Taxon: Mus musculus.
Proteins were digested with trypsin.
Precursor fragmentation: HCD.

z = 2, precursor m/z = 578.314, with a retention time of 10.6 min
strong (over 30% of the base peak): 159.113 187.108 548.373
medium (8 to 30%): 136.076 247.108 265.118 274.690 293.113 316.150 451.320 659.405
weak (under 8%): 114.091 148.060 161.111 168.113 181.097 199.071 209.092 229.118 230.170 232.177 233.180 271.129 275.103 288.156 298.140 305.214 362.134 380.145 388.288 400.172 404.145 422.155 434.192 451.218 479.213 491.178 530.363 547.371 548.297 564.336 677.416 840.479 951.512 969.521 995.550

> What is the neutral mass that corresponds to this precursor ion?
Subtract 1.00728 from the m/z and multiply the result by 2: 1154.613 Da.

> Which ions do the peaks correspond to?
[(451.320, "y1"), (548.373, "y2"), (677.416, "y3"), (840.479, "y4"), (316.150, "b3"), (479.213, "b4"), (530.363, "y2-H2O"), (659.405, "y3-H2O"), (298.140, "b3-H2O"), (288.156, "a3"), (451.218, "a4"), (229.118, "int(LD)"), (265.118, "int(YE-CO)"), (275.103, "int(YE-H2O)"), (293.113, "int(YE)"), (136.076, "immonium Y"), (305.214, "intact tag")]

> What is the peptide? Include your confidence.
1) SLDYEPK[TMTpro] (prob. 95%)

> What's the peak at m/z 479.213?
For m/z 479.213, the assignment is b4: the first 4 residues (SLDY), charge 1+.